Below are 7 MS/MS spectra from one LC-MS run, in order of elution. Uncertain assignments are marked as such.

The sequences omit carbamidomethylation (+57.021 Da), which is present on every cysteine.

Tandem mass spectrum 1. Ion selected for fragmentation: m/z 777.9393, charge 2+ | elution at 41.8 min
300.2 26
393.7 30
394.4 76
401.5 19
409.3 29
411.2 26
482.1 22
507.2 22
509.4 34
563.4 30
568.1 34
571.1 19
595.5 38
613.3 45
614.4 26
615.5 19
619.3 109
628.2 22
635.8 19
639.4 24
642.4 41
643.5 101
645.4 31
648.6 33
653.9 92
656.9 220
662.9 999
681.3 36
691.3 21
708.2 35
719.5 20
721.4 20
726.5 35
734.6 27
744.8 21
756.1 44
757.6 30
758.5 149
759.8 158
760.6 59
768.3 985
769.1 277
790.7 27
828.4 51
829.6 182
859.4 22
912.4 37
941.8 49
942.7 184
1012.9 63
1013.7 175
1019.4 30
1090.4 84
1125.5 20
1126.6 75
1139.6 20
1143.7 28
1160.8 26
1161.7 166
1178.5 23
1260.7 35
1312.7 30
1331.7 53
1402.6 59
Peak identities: 394.4 (y4), 509.4 (y5), 643.5 (y6), 758.5 (y7), 829.6 (y8), 942.7 (y9), 1013.7 (y10), 1126.6 (y11), 1312.7 (y13), 656.9 (y13 2+), 721.4 (y14 2+), 300.2 (b3), 613.3 (b6), 726.5 (b7), 912.4 (b9), 1161.7 (b11), 1260.7 (b12), 1331.7 (b13), 1402.6 (b14), 619.3 (y12-H2O 2+), 411.2 (b4-H2O), 595.5 (b6-H2O), 1143.7 (b11-H2O)
Assignment: LEGELALADK(+6)DVAAK(+6) - 0.99
Calculated monoisotopic mass: 1553.8703 Da
Mass error: -4.0 ppm
Bonds covered: 14 of 14
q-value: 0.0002
Protein's organism: Mus musculus
Order not fixed by the main ion series: none

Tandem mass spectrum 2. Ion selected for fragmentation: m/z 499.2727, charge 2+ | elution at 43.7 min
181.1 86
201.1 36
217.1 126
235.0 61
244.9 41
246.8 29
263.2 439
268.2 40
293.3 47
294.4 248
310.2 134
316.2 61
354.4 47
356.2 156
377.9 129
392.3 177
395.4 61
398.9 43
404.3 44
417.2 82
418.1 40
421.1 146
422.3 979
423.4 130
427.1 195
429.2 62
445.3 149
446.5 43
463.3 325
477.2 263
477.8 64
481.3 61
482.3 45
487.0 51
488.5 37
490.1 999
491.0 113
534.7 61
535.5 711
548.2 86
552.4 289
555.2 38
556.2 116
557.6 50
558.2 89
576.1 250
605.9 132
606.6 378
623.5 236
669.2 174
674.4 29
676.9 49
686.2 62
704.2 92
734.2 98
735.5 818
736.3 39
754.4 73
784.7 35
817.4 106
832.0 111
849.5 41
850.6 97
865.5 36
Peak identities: 181.1 (y1), 294.4 (y2), 422.3 (y3), 535.5 (y4), 606.6 (y5), 735.5 (y6), 850.6 (y7), 263.2 (b2), 392.3 (b3), 463.3 (b4), 817.4 (b7), 404.3 (y3-H2O), 445.3 (b4-H2O), 558.2 (b5-H2O), 490.1 (parent-H2O 2+), 423.4 (y3 13C), 736.3 (y6 13C)
Assignment: FDEAIQLR(+6) - 0.99
Calculated monoisotopic mass: 996.5336 Da
Mass error: -2.7 ppm
Bonds covered: 7 of 7
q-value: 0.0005
Protein's organism: Mus musculus
Order not fixed by the main ion series: none

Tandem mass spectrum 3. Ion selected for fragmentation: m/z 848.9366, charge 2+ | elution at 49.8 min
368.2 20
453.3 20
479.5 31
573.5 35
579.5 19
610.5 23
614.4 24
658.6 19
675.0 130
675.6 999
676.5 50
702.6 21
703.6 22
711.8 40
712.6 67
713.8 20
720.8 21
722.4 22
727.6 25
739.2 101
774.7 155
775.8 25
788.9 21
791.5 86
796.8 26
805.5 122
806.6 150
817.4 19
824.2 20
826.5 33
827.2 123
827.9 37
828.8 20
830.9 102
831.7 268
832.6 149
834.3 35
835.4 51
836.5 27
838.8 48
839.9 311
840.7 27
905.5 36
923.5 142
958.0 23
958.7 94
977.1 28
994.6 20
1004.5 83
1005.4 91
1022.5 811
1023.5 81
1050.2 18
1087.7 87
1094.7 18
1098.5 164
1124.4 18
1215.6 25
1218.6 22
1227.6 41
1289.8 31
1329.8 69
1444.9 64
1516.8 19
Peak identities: 479.5 (y4), 675.6 (y6), 774.7 (y7), 958.7 (y9), 1087.7 (y10), 1215.6 (y11), 1329.8 (y12), 1444.9 (y13), 791.5 (y14 2+), 368.2 (b3), 739.2 (b6), 923.5 (b8), 1022.5 (b9), 1218.6 (b11), 1289.8 (b12), 1516.8 (b14), 722.4 (b6-NH3), 834.3 (b7-H2O), 835.4 (b7-NH3), 905.5 (b8-H2O), 1004.5 (b9-H2O), 1005.4 (b9-NH3), 839.9 (parent-H2O 2+), 676.5 (y6 13C), 775.8 (y7 13C), 836.5 (b7-NH3 13C), 1023.5 (b9 13C)
Assignment: DHDNQEIAVPVANLR(+6) - 0.99
Calculated monoisotopic mass: 1695.8636 Da
Mass error: -2.9 ppm
Bonds covered: 11 of 14
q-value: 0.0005
Protein's organism: Mus musculus
Order not fixed by the main ion series: I7-A8, P10-V11, N13-L14

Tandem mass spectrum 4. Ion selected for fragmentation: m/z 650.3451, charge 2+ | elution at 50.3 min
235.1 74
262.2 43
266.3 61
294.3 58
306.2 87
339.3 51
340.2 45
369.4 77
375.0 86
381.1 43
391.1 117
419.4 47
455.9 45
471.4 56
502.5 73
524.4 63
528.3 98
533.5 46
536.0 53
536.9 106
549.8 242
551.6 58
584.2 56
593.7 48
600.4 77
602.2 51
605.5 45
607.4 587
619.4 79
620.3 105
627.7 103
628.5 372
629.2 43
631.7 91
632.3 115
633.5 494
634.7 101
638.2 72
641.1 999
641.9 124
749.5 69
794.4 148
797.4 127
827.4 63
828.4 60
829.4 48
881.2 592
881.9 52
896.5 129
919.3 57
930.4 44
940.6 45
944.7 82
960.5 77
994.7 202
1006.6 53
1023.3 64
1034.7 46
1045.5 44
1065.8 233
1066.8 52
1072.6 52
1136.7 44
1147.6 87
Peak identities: 266.3 (y2), 381.1 (y3), 794.4 (y7), 881.2 (y8), 994.7 (y9), 1065.8 (y10), 1136.7 (y11), 235.1 (b2), 306.2 (b3), 419.4 (b4), 749.5 (b7), 919.3 (b9), 1034.7 (b10), 1147.6 (b11), 391.1 (a4), 641.1 (parent-H2O 2+), 1066.8 (y10 13C)
Assignment: YAALSDQGLDIK(+6) - 0.99
Calculated monoisotopic mass: 1298.6814 Da
Mass error: -4.4 ppm
Bonds covered: 9 of 11
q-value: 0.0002
Protein's organism: Mus musculus
Order not fixed by the main ion series: D6-Q7, G8-L9

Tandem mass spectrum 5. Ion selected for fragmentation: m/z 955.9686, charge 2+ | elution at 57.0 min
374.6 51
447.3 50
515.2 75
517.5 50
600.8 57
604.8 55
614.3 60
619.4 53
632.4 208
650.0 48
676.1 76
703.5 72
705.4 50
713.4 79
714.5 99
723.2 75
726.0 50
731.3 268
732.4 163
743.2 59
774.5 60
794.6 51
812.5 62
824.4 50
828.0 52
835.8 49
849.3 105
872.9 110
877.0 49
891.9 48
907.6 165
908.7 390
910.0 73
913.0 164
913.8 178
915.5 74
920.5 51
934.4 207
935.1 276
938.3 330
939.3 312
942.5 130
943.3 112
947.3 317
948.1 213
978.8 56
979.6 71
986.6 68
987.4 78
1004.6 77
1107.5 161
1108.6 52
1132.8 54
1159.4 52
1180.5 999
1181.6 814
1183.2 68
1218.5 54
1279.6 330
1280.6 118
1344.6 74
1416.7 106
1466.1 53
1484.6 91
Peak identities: 1180.5 (y11), 1279.6 (y12), 920.5 (y18 2+), 632.4 (b7), 731.3 (b8), 942.5 (b10), 705.4 (y7-H2O), 614.3 (b7-H2O), 713.4 (b8-H2O), 703.5 (a8), 947.3 (parent-H2O 2+), 732.4 (b8 13C), 1181.6 (y11 13C), 1280.6 (y12 13C)
Assignment: AAVDAGFVPNDMQVGQTGK(+6) - 0.85
Calculated monoisotopic mass: 1909.9299 Da
Mass error: -3.8 ppm
Bonds covered: 4 of 18
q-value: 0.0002
Protein's organism: Mus musculus
Order not fixed by the main ion series: A2-F7, P9-N10, D11-K19

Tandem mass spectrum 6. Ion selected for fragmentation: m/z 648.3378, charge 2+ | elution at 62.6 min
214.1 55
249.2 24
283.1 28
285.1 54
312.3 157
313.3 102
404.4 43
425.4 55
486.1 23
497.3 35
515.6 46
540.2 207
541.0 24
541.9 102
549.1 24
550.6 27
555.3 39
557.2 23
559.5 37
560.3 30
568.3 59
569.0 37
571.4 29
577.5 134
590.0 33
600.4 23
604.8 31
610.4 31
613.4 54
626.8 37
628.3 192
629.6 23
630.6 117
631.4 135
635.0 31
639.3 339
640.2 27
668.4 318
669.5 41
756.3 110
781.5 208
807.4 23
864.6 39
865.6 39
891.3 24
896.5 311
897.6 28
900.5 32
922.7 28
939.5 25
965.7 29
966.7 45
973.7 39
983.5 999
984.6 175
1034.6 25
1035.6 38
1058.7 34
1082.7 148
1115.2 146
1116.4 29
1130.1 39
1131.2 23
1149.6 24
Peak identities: 312.3 (y2), 425.4 (y3), 540.2 (y4), 668.4 (y5), 781.5 (y6), 896.5 (y7), 983.5 (y8), 1082.7 (y9), 541.9 (y9 2+), 577.5 (y10 2+), 214.1 (b3), 628.3 (b7), 756.3 (b8), 497.3 (b6-H2O), 610.4 (b7-H2O), 639.3 (parent-H2O 2+), 669.5 (y5 13C), 897.6 (y7 13C)
Assignment: AAAVSDIQDLMR(+6) - 0.99
Calculated monoisotopic mass: 1294.6647 Da
Mass error: -2.8 ppm
Bonds covered: 9 of 11
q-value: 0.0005
Protein's organism: Mus musculus
Order not fixed by the main ion series: M11-R12

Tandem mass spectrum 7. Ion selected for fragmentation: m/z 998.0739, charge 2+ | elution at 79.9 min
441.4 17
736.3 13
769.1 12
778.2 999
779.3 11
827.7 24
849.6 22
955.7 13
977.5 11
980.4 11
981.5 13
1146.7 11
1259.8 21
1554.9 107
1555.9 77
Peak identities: 849.6 (y8), 1259.8 (y12), 1554.9 (y15), 778.2 (y15 2+), 827.7 (y16 2+), 441.4 (b4), 1146.7 (b11), 1555.9 (y15 13C)
Assignment: VELVPPTPAEIPTAIQSVK(+6) - 0.60

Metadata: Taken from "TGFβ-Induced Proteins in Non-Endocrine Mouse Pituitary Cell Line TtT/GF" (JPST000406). Species of origin: Mus musculus. Sample details: strain: TtT/GF; material: cultured cells; silac mix: vehicle (light) and TGFβ (heavy); fraction: fraction 3. Protease: trypsin. Recorded on LTQ Orbitrap. Fragments were measured at unit resolution, so match them within 0.5 m/z.